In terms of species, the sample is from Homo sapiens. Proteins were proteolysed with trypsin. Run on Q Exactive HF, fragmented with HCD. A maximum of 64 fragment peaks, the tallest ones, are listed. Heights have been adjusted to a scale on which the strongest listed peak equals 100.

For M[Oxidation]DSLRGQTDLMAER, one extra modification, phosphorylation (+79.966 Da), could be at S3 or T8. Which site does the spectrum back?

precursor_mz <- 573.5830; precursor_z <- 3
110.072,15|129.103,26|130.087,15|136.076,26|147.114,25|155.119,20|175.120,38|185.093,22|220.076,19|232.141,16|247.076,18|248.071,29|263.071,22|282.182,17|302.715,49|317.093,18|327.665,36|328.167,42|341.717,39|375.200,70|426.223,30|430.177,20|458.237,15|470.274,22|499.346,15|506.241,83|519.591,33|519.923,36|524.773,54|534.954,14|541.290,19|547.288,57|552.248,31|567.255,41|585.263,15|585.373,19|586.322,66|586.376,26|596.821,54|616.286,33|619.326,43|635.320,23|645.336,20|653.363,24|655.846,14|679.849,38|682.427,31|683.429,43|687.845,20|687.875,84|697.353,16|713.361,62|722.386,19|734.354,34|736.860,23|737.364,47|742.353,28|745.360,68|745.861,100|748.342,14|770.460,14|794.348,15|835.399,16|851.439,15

The signal assigned to y11++ at 645.336 and y7 at 835.399 is compatible with S3 and not with T8. With the modification at S3, the peptide reads M[Oxidation]DS[Phospho]LRGQTDLMAER.

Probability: 0.98
What each peak is: 175.120 y1; 263.071 b2; 375.200 y3; 506.241 y4; 552.248 precursor-CH4SO+++; 619.326 y5; 645.336 y11++; 679.849 y12-H3PO4++; 734.354 y6; 737.364 y13-H3PO4++; 835.399 y7